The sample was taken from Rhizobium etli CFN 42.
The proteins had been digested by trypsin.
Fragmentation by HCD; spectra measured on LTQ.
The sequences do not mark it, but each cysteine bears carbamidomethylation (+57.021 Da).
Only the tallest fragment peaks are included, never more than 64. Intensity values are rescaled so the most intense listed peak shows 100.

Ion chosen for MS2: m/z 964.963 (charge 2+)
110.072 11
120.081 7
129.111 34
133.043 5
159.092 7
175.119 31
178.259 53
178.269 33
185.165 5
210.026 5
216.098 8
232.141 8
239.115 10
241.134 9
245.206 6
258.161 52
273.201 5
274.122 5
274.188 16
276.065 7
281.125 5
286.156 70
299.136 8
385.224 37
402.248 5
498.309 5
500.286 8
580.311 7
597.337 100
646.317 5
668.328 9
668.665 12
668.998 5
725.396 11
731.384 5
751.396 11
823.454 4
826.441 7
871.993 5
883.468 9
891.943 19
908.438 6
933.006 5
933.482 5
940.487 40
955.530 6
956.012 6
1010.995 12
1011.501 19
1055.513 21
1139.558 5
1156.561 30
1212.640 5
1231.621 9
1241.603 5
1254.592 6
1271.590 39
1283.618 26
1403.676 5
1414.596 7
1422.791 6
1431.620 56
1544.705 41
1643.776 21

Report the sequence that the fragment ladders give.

With a charge of 2+, the precursor at m/z 964.963 amounts to 1927.911 Da as a neutral molecule.

Starting from water plus a proton (19.018), the y series reads from the C-terminus:
y1 175.119: +156.101 = R
y2 274.188: +99.069 = V
y4 500.286: +226.098 = possibly E + P
y5 597.337: +97.051 = P
y6 725.396: +128.059 = Q
y7 826.441: +101.045 = T
y8 883.468: +57.027 = G
y9 940.487: +57.019 = G
y10 1055.513: +115.026 = a mass that would fit D
y11 1156.561: +101.048 = T
y12 1271.590: +115.029 = D
y13 1431.620: +160.030 = C(+57.02)
y14 1544.705: +113.085 = L/I
y15 1643.776: +99.071 = V
From the final y ion to the whole peptide (MH+): 285.14 = possibly E + R, or V + W

b ladder, read from the N-terminal end, beginning with a proton (1.007):
b2 286.156: +285.149 = possibly E + R, or V + W
b3 385.224: +99.068 = V
b4 498.309: +113.085 = L/I

Combined: (285.149 Da)VLCDT(115.026 Da)GGTQP(226.098 Da)VR. These steps give only the mass of each gap. L is written for L/I.

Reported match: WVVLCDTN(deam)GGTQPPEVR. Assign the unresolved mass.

285.149 = WV (calculated 285.148)
115.026 = N(deam) (calculated 115.027)
226.098 = PE (calculated 226.095)
Total: 1927.910 Da calculated, 1927.911 Da from the precursor.

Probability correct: 0.99
Peak annotations: 133.043 = imm(C(cam)); 159.092 = imm(W); 175.119 = y1+; 216.098 = internal GGT; 258.161 = a2+; 274.122 = internal LC; 274.188 = y2+; 276.065 = internal CD; 286.156 = b2+; 385.224 = b3+; 498.309 = b4+; 500.286 = y4+; 580.311 = y5-NH3+; 597.337 = y5+; 725.396 = y6+; 826.441 = y7+; 883.468 = y8+; 940.487 = y9+; 1055.513 = y10+; 1156.561 = y11+; 1271.590 = y12+; 1414.596 = y13-NH3+; 1431.620 = y13+; 1544.705 = y14+; 1643.776 = y15+